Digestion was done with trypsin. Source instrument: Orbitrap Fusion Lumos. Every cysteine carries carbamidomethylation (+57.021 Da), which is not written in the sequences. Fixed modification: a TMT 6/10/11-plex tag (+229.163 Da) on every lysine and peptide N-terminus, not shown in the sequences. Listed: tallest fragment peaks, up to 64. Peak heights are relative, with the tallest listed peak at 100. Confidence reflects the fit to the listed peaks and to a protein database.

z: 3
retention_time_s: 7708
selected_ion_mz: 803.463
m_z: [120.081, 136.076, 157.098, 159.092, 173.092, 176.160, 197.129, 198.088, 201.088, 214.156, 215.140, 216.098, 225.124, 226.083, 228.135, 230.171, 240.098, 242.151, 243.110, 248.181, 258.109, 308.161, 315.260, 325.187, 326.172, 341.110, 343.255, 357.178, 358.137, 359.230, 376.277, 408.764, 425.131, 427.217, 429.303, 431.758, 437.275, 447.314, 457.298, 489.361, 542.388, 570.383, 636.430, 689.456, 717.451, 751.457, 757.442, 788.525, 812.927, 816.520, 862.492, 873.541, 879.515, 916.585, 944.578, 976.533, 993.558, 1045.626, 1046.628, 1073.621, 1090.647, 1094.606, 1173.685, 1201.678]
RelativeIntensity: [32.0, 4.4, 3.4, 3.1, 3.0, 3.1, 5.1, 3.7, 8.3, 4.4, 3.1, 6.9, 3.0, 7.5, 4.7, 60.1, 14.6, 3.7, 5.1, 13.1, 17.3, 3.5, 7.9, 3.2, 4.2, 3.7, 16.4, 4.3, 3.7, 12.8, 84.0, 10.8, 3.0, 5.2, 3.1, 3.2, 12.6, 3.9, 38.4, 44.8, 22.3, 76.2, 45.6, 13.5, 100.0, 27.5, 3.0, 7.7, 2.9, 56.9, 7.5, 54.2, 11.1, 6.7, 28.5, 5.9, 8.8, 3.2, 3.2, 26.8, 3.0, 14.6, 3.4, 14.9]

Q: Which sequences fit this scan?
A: INLFVGAEQLTNQDFLK
Confidence: 0.99

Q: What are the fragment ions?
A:
376.277	y1 +K
489.361	y2 +L
636.430	y3 +F
751.457	y4 +D
879.515	y5 +Q
993.558	y6 +N
1094.606	y7 +T
976.533	y15^2
343.255	b1 +I
457.298	b2 +N
570.383	b3 +L
717.451	b4 +F
816.520	b5 +V
873.541	b6 +G
944.578	b7 +A
1073.621	b8 +E
1201.678	b9 +Q
862.492	y5-NH3
315.260	a1
429.303	a2
542.388	a3
689.456	a4
788.525	a5
916.585	a7
1045.626	a8
1173.685	a9
157.098	int(VG)
173.092	int(AE-CO)
197.129	int(LT-H2O)
198.088	int(TN-H2O)
201.088	int(AE)
214.156	int(QL-CO)
215.140	int(LT)
216.098	int(TN)
228.135	int(NL)
240.098	int(EQ-H2O)
242.151	int(QL)
243.110	int(NQ)
258.109	int(EQ)
357.178	int(VGAE)
358.137	int(NQD)
120.081	immonium F
230.171	cleaved tag
1046.628	a8 isotope

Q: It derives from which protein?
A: Voltage-dependent calcium channel subunit alpha-2/delta-3 (Cacna2d3, Q9Z1L5), residues 737 to 753.

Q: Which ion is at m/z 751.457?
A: The m/z 751.457 peak is y4, meaning the last 4 residues (DFLK), charge 1+.

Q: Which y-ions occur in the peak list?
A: y1, y2, y3, y4, y5, y6, y7 and y15.